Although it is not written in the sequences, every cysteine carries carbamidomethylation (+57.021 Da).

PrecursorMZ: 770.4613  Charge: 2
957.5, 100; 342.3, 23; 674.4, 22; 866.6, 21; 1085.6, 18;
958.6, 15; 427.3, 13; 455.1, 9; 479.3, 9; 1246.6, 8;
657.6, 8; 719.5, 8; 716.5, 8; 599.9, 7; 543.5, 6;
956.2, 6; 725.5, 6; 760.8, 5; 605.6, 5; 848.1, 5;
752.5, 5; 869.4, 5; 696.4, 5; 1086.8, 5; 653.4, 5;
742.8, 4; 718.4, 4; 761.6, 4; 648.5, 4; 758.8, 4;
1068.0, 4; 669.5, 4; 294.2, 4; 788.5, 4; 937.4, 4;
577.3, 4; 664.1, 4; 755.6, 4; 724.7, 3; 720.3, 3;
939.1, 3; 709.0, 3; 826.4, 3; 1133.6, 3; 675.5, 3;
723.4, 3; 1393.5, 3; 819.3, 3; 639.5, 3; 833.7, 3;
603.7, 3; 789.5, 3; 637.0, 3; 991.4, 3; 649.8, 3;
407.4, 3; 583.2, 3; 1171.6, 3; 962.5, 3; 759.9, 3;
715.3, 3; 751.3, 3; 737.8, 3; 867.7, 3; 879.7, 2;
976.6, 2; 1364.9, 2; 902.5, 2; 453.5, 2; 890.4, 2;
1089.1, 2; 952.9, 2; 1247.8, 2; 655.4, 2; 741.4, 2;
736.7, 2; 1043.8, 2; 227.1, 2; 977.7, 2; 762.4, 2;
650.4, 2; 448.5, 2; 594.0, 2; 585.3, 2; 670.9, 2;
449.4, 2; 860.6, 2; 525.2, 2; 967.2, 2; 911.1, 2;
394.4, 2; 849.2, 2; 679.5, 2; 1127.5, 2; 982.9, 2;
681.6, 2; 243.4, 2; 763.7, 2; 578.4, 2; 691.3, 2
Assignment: LLDIKPADAPVIFK
Est. probability: 99%
Modified residues: none | Chemical formula: C74H122N16O19 | Mass error: +0.5 ppm | Bonds covered: 10 of 13 | Neutral mass: 1538.908 Da
Annotation: y(2) = 294.2, y(3) = 407.4, y(6) = 674.4, y(8) = 860.6, y(9) = 957.5, y(9)(2+) = 479.3, y(10) = 1085.6, y(12)(2+) = 657.6, b(2) = 227.1, b(3) = 342.3, b(4) = 455.1, b(7) = 751.3, b(8) = 866.6, b(9) = 937.4, b(11) = 1133.6, b(12) = 1246.6, y(5)-H2O = 585.3, a(4) = 427.3, y(6) M+1 = 675.5, b(8) M+1 = 867.7, y(9) M+1 = 958.6, y(10) M+1 = 1086.8

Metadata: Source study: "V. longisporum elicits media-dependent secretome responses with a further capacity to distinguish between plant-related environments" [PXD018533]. Sampled organism(s): Verticillium longisporum. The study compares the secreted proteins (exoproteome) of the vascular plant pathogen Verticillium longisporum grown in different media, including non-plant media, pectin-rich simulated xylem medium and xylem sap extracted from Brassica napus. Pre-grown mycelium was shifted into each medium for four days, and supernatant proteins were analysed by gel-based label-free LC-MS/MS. Conditions of this sample: strain: Vl43; material: culture supernatant (exoproteome); medium: simulated xylem medium; time: 4 days in test medium after 4 days pre-culture. Proteolysis: trypsin. Spectra were recorded on LTQ Orbitrap Velos using CID fragmentation. The fragment scans are low resolution (about ±0.5 m/z).